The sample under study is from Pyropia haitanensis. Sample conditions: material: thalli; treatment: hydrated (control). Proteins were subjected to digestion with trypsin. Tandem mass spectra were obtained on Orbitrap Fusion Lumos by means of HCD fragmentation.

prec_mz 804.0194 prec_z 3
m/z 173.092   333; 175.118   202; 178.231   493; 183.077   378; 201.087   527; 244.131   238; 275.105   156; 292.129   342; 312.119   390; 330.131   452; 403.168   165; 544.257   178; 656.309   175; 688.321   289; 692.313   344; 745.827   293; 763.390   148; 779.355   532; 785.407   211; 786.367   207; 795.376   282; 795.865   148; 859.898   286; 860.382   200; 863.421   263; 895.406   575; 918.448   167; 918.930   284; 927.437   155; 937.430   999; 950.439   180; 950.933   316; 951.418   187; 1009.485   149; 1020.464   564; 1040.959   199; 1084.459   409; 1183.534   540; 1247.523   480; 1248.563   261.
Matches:
1) EAEYQAEVDKYM(+15.99)GTSGTETER, 99%
PTMs: oxidation on M12
Elemental formula: C99H152N26O42S
Calculated monoisotopic mass: 2409.0278 Da
Precursor mass error: +3.5 ppm
Matched intensity: 65%
Cleavages seen: 11 of 20
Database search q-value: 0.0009
Source protein: Uncharacterized protein (I4F81_001501, A0ACC3BLW1)
Position in protein: 54-74
Observed mass: 2409.036 Da
Peaks accounted for: 173.092 -> a2, 175.118 -> y1, 183.077 -> b2-H2O, 201.087 -> b2, 244.131 -> internal DK, 292.129 -> internal YQ, 312.119 -> b3-H2O, 330.131 -> b3, 688.321 -> y12²⁺, 692.313 -> y6, 745.827 -> y13²⁺, 779.355 -> y7, 786.367 -> y14-H2O²⁺, 895.406 -> y16²⁺, 937.430 -> y9, 950.439 -> y17-H2O²⁺, 950.933 -> y17-NH3²⁺, 1020.464 -> y10-CH4SO, 1040.959 -> y18²⁺, 1084.459 -> y10, 1247.523 -> y11